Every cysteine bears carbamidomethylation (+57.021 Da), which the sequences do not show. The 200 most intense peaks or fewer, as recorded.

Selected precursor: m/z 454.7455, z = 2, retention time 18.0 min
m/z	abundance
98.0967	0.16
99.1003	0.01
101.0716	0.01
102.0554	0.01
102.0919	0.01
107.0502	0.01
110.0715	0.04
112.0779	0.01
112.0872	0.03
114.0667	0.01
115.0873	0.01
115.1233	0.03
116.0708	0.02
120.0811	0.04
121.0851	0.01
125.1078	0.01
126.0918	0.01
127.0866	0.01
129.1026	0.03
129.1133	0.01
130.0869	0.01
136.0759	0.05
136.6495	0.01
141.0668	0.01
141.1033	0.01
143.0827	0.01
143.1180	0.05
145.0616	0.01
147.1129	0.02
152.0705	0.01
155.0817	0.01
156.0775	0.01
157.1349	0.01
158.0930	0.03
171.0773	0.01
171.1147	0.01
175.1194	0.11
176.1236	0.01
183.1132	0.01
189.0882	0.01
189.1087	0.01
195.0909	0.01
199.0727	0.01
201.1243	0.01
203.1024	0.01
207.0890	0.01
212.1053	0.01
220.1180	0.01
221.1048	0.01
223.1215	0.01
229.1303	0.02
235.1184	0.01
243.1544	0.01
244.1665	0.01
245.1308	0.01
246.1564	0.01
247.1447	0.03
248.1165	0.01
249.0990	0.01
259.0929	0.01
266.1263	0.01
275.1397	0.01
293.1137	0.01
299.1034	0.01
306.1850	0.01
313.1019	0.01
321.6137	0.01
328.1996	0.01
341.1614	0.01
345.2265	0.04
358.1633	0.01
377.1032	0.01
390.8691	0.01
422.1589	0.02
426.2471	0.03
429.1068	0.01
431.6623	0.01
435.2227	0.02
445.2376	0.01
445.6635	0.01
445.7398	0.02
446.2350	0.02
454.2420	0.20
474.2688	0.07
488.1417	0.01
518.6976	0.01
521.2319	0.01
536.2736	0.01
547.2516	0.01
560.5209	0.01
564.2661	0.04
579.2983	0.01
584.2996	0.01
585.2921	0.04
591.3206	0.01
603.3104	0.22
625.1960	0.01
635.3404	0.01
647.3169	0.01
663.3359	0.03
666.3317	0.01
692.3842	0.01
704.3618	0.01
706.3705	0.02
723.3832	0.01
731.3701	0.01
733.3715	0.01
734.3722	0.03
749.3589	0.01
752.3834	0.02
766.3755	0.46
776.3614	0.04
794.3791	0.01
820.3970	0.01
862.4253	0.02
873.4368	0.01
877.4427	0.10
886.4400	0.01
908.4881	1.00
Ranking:
1. K[+14.0157]YEEVAR (confidence 0.90)
Chemical formula: C40H65N11O13
Calculated mass: 907.4763 Da
Mass error: +0.1 ppm
Explained intensity: 67%
Peak assignments: Imm-E (102.0554) | Imm-R-NH3 (112.0872) | a1 (115.1233) | Imm-R (129.1133) | Imm-Y (136.0759) | internal VA-CO (143.1180) | y1-NH3 (158.0930) | internal VA (171.1147) | y1 (175.1194) | y1 isotope (176.1236) | y2-NH3 (229.1303) | y2 (246.1564) | internal EE (259.0929) | internal YE (293.1137) | b2 (306.1850) | y3-NH3 (328.1996) | y3 (345.2265) | internal EEV (358.1633) | internal YEE (422.1589) | b3 (435.2227) | precursor-H2O++ (445.7398) | precursor-NH3++ (446.2350) | y4 (474.2688) | a4 (536.2736) | b4 (564.2661) | y5 (603.3104) | a5 (635.3404) | b5 (663.3359) | b6 (734.3722) | y6 (766.3755) | precursor (908.4881)

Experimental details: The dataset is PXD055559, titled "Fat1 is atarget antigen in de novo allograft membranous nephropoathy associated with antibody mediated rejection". The sample derives from Homo sapiens. Recorded for this sample: material: kidney allograft glomeruli (laser-microdissected, FFPE). Enzymatic digestion was performed using trypsin. Instrument = Q Exactive.